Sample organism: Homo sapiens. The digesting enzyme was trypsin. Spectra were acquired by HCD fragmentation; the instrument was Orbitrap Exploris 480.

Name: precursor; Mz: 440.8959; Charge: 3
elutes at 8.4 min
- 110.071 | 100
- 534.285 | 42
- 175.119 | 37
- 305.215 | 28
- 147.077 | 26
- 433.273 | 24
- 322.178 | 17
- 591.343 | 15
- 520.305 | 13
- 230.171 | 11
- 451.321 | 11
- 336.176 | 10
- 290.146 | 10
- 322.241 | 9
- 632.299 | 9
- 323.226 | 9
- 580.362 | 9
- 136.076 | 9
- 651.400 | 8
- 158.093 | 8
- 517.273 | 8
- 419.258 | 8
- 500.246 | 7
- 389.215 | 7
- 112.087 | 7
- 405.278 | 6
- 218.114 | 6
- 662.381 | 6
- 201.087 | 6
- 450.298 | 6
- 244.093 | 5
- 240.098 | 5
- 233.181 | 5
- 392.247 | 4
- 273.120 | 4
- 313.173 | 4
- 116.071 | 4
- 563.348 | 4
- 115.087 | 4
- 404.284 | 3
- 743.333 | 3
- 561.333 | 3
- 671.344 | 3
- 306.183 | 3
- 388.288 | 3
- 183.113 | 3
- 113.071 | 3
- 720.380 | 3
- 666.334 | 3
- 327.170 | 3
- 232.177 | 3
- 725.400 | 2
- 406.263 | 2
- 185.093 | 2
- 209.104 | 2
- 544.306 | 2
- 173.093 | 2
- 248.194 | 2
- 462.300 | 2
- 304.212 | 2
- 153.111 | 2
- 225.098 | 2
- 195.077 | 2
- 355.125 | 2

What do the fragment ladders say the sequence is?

The 3+ precursor at m/z 440.8959 corresponds to a neutral mass of 1319.666 Da.

y series | from C-terminus | start H2O + H+ (19.018):
y1 175.119: +156.101 = R
y2 290.146: +115.027 = D
y3 389.215: +99.069 = V
y4 517.273: +128.058 = Q
y5 632.299: +115.026 = D
Whole peptide (MH+) minus the last y ion: 688.37 = a stretch that the mass alone does not identify

b series, N-terminal residue first, counted from a proton (1.007):
b1 433.273: +432.266 = Q with the terminal +304.21
b2 561.333: +128.060 = Q

Given the precursor mass, the b ion at 561.333 and the y ion at 632.299 break bonds that are 128.05 apart: Q

This spectrum was matched to [TMTpro]-QQQDQVDR, which has a computed mass of 1319.675 Da.

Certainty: 99%
Marked peaks: 112.087 = immonium R-NH3, 158.093 = y1-NH3, 175.119 = y1, 273.120 = y2-NH3, 290.146 = y2, 305.215 = whole tag, 389.215 = y3, 405.278 = a1, 433.273 = b1, 500.246 = y4-NH3, 517.273 = y4, 544.306 = b2-NH3, 561.333 = b2, 632.299 = y5, 743.333 = y6-NH3